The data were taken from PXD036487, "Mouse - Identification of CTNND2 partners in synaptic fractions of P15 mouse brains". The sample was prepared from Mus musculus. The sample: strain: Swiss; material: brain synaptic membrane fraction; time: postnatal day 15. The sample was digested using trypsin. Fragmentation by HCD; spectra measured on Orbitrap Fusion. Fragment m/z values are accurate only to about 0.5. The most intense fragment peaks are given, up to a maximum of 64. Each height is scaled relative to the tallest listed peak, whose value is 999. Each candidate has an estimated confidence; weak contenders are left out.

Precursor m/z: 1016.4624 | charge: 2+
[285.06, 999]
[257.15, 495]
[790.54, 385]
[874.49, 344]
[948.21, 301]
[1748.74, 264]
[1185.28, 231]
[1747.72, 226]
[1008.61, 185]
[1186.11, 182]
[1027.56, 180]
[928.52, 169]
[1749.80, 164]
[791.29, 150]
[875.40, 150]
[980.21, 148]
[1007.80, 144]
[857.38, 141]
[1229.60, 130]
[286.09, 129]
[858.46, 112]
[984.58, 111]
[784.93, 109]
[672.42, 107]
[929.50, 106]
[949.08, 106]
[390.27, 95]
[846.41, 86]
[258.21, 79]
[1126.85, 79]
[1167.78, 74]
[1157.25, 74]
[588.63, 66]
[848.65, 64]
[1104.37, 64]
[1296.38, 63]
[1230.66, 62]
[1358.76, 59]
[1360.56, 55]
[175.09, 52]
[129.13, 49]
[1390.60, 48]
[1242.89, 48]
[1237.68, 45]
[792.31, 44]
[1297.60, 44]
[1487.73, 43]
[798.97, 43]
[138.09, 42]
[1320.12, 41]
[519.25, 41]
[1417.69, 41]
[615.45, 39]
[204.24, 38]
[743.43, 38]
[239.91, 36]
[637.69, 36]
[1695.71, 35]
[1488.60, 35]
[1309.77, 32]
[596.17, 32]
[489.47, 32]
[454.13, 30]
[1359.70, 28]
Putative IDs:
- HFPYEESDVAGGAGPQSQR, 0.99
Chemical formula: C87H126N26O31
Precursor mass error: +1.0 ppm
Explained intensity: 54%
Cleavages seen: 13 of 18
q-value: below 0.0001
Protein match: Myotubularin-related protein 13 (Sbf2, E9PXF8)
Protein positions: 1626-1644
Taxon: Mus musculus
Neutral mass: 2030.910 Da
Peak assignments: 175.09 = y1, 257.15 = a2, 285.06 = b2, 390.27 = y3, 672.42 = y6, 743.43 = y7, 857.38 = y9, 874.49 = y17++, 928.52 = y10, 929.50 = y10 isotope, 948.21 = y18++, 1007.80 = p-H2O++, 1027.56 = y11, 1104.37 = b9, 1229.60 = y13, 1230.66 = y13 isotope, 1358.76 = y14, 1359.70 = y14 isotope, 1360.56 = b13, 1417.69 = b14, 1487.73 = y15, 1488.60 = y15 isotope, 1747.72 = y17, 1748.74 = y17 isotope